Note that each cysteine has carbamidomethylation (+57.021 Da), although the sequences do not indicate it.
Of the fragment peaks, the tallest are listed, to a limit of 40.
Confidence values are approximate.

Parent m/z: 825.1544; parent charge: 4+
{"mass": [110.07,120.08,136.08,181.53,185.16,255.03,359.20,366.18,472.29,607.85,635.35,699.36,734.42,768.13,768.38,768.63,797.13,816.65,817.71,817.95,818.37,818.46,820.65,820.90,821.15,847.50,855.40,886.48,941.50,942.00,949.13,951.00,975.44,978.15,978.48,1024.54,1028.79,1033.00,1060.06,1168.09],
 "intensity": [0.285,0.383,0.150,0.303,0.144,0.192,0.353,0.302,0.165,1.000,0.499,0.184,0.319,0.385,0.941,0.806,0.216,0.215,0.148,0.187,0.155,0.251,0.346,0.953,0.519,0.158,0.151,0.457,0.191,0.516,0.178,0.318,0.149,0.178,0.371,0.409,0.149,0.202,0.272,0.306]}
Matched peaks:
110.07 → imm H
120.08 → imm F
136.08 → imm Y
359.20 → y3
366.18 → b3
472.29 → y4
635.35 → y5
734.42 → y6
768.13 → y26 4+
768.38 → y26 4+ iso1
768.63 → y26 4+ iso2
817.71 → b21 3+
817.95 → y14 2+
818.46 → y14 2+ iso1
820.65 → prec-H2O 4+
820.90 → prec-NH3 4+
821.15 → prec-NH3 4+ iso1
847.50 → y7
855.40 → b22 3+
886.48 → y15 2+
942.00 → y16-H2O 2+
949.13 → y24 3+
951.00 → y16 2+
978.15 → y25 3+
978.48 → y25 3+ iso1
1024.54 → y17 2+
1060.06 → y18 2+
1168.09 → y20 2+
Best candidate: LDHSTDFFSEAFEHNGRPYSLLVYIPSR - fairly confident
Molecular formula: C151H217N39O45
Theoretical neutral mass: 3296.5891 Da
Error: -0.2 ppm
Intensity explained: 77%
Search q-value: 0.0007
From protein: 1,4-alpha-glucan-branching enzyme (GBE1, Q04446)
Protein positions: 663-690
Organism: Homo sapiens
Residues the ladder does not order: L1-D2, T5-F8, S9-E10, N15-L21, P26-R28

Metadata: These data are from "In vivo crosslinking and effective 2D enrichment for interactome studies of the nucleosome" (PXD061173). The sample was sourced from Homo sapiens. Conditions of this sample: strain: K562; material: whole cells; treatment: in vivo crosslinking with DSBSO; dose: 2 mM DSBSO; extract: DBCO bead affinity enrichment of crosslinked peptides, size exclusion fractionation; fraction: SEC fraction 9. The sample was digested using trypsin. Peptides were fragmented with HCD and the spectra were recorded on Orbitrap Eclipse.